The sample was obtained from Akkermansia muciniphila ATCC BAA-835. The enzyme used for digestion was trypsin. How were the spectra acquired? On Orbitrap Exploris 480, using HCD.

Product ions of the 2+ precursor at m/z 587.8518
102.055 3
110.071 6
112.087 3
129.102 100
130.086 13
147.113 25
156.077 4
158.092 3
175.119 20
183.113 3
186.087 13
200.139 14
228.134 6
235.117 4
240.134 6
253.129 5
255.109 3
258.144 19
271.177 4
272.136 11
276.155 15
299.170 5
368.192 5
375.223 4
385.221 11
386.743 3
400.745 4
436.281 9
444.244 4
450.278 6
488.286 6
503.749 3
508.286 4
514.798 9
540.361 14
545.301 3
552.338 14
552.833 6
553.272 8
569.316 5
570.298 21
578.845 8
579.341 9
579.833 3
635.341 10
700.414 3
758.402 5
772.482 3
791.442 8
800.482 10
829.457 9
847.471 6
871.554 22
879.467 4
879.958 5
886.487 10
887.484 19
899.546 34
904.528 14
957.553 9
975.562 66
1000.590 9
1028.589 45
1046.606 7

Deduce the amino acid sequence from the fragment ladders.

Neutral precursor mass: 1173.689 Da, from m/z 587.8518 at charge 2+.

Here is the y series, read from the C-terminus and starting from water plus a proton (19.018):
y1 147.113: +128.095 = K
y2 276.155: +129.042 = E
y3 375.223: +99.068 = V
y5 635.341: +260.118 = a gap that fits L/I + M(+15.99), or P + Y (order open)
y6 791.442: +156.101 = R
y7 904.528: +113.086 = L/I
y8 975.562: +71.034 = A
What remains between the final y ion and the whole peptide (MH+)? 199.13 = a gap that fits A + K (order open)

For the b series, read from the N-terminus and start from a proton (1.007):
b2 200.139: +199.132 = a gap that fits A + K (order open)
b3 271.177: +71.038 = A
b5 540.361: +269.184 = a gap that fits L/I + R (order open)
b7 800.482: +260.121 = a gap that fits L/I + M(+15.99), or P + Y (order open)
b8 899.546: +99.064 = V
b9 1028.589: +129.043 = E
Gap between the last b ion and the whole peptide (MH+, less water): 128.10 = K

Result: [199.132]ALR[260.121]VEK, incomplete where a mass is shown. Mass does not tell L from I, so L stands for either.

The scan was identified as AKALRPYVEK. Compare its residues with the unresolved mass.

199.132 Da is AK, whose residues add up to 199.132.
260.121 Da is PY, whose residues add up to 260.116.
Peptide mass: 1173.687 Da (calculated).

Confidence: confident, 99%
Peak assignments:
immonium E 102.055
immonium R-NH3 112.087
y1-H2O 129.102
y1-NH3 130.086
y1 147.113
b2-NH3 183.113
b2 200.139
y2-H2O 258.144
b3 271.177
y2 276.155
y3 375.223
b7 2+ 400.745
b8 2+ 450.278
y8 2+ 488.286
b9 2+ 514.798
b5 540.361
y9 2+ 552.338
precursor-H2O 2+ 578.845
precursor-NH3 2+ 579.341
y5 635.341
a7 772.482
y6 791.442
b7 800.482
a8 871.554
b8 899.546
y7 904.528
y8-H2O 957.553
y8 975.562
a9 1000.590
b9 1028.589